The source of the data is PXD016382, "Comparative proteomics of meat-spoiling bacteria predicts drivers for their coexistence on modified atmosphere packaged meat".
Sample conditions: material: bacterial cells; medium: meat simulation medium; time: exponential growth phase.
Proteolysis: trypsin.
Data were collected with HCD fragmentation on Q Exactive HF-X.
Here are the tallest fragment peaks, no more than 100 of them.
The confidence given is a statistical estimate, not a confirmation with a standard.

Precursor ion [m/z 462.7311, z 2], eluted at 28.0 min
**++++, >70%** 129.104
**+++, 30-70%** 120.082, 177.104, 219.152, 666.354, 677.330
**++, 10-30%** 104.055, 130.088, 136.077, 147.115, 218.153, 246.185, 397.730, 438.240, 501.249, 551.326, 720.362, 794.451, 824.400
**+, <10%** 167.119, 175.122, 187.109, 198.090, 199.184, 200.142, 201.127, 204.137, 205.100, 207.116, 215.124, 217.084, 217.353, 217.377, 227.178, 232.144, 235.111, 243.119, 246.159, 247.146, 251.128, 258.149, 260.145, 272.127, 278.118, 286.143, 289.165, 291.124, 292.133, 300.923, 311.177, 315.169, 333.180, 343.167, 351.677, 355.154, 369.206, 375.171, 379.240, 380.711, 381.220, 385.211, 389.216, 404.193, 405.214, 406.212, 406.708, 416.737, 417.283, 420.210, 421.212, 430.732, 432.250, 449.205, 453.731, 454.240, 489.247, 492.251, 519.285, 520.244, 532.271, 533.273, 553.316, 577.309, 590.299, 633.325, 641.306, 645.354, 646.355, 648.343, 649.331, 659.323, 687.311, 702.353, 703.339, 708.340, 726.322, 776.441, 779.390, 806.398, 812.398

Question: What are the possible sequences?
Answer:
1. GFSNSVEGK	99%

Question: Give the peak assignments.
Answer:
120.082 → imm F
129.104 → y1-18
130.088 → y1-17
147.115 → y1
177.104 → a2
187.109 → y2-17
204.137 → y2
205.100 → b2
260.145 → y5^2
286.143 → VEG internal
292.133 → b3
315.169 → y3-18
333.180 → y3
351.677 → y7-18^2
432.250 → y4
519.285 → y5
633.325 → y6
702.353 → y7-18
703.339 → y7-17
720.362 → y7
Another precursor seems to contribute: GGYLYHGR/2 at m/z 461.74, with y1 175.122, y2 232.144, b3 278.118, y3 369.206, y4 532.271, y5 645.354